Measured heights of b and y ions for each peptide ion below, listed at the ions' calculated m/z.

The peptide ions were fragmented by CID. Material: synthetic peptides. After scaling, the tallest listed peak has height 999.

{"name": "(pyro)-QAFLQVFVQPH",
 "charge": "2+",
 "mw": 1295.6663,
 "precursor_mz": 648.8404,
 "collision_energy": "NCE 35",
 "peaks": [[253.130, 170, "y2"], [330.145, 10, "b3"], [363.700, 150, "y6(2+)"], [381.188, 430, "y3"], [443.229, 130, "b4"], [480.257, 150, "y4"], [484.272, 30, "y8(2+)"], [557.806, 30, "y9(2+)"], [571.287, 240, "b5"], [627.325, 649, "y5"], [670.356, 559, "b6"], [726.393, 280, "y6"], [817.424, 290, "b7"], [854.452, 90, "y7"], [916.493, 999, "b8"], [1044.551, 90, "b9"]]}

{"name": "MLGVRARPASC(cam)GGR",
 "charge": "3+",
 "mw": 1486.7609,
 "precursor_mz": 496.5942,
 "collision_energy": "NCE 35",
 "peaks": [[175.119, 83, "y1"], [245.132, 166, "b2"], [289.162, 83, "y3"], [302.153, 166, "b3"], [352.661, 83, "y7(2+)"], [392.734, 999, "b7(2+)"], [401.222, 42, "b4"], [430.711, 125, "y8(2+)"], [449.193, 125, "y4"], [466.230, 416, "y9(2+)"], [476.779, 208, "b9(2+)"], [520.295, 42, "b10(2+)"], [536.225, 500, "y5"], [544.281, 83, "y10(2+)"], [557.323, 83, "b5"], [593.815, 83, "y11(2+)"], [600.310, 83, "b11(2+)"], [607.262, 125, "y6"], [622.325, 166, "y12(2+)"], [628.360, 208, "b6"], [657.332, 666, "b13(2+)"], [678.867, 83, "y13(2+)"], [704.314, 791, "y7"], [784.461, 125, "b7"]]}

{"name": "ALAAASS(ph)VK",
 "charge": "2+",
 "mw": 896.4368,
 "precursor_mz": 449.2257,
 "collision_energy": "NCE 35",
 "peaks": [[147.113, 30, "y1"], [185.128, 350, "b2"], [246.181, 10, "y2"], [256.166, 180, "b3"], [327.203, 160, "b4"], [357.165, 90, "y7(2+)"], [398.240, 160, "b5"], [413.180, 110, "y3"], [485.272, 50, "b6"], [500.212, 180, "y4"], [571.249, 290, "y5"], [642.286, 280, "y6"], [713.323, 999, "y7"], [751.339, 30, "b8"]]}